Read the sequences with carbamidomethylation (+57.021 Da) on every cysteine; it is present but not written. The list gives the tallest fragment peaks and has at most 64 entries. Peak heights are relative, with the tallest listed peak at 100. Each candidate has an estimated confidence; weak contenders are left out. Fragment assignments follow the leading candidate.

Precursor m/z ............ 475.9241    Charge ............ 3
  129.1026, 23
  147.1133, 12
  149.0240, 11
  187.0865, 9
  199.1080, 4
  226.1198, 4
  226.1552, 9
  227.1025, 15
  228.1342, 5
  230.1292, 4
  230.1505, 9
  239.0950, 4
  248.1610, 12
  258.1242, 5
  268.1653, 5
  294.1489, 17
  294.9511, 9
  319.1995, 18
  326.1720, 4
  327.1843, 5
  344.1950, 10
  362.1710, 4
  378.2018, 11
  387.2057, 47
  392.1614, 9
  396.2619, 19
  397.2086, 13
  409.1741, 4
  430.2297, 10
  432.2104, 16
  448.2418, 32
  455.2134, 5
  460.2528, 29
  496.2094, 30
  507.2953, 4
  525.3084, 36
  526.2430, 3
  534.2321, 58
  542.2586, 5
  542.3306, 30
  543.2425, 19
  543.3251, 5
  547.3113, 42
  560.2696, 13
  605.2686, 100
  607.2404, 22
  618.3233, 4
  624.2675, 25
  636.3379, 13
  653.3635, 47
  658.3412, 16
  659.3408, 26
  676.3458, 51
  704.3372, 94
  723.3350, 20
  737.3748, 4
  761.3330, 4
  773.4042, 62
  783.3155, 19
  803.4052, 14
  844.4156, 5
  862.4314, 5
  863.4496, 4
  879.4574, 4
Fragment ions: 129.1026 -> y1-H2O, 147.1133 -> y1, 226.1552 -> b2, 230.1505 -> y2-H2O, 248.1610 -> y2, 268.1653 -> internal PGL, 319.1995 -> y3, 326.1720 -> internal PEV, 327.1843 -> b6(2+), 378.2018 -> y7-H2O(2+), 387.2057 -> y7(2+), 396.2619 -> b4, 397.2086 -> internal PGLE, 430.2297 -> y4-H2O, 448.2418 -> y4, 455.2134 -> internal PEVE, 507.2953 -> b5-H2O, 525.3084 -> b5, 547.3113 -> y5, 636.3379 -> b6-NH3, 653.3635 -> b6, 658.3412 -> y6-H2O, 676.3458 -> y6, 773.4042 -> y7, 862.4314 -> b8-NH3, 879.4574 -> b8
Sequences that fit:
1. KPGLEQPEVEATK, 0.99
Modified residues: none; Theoretical neutral mass: 1424.7511 Da; Share of listed intensity explained: 44%; Cleavages seen: 10 of 12; Source protein: Mevalonate kinase (MVK, Q03426); Position in protein: 345-357

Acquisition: organism=Homo sapiens. MS/MS fragmentation: HCD.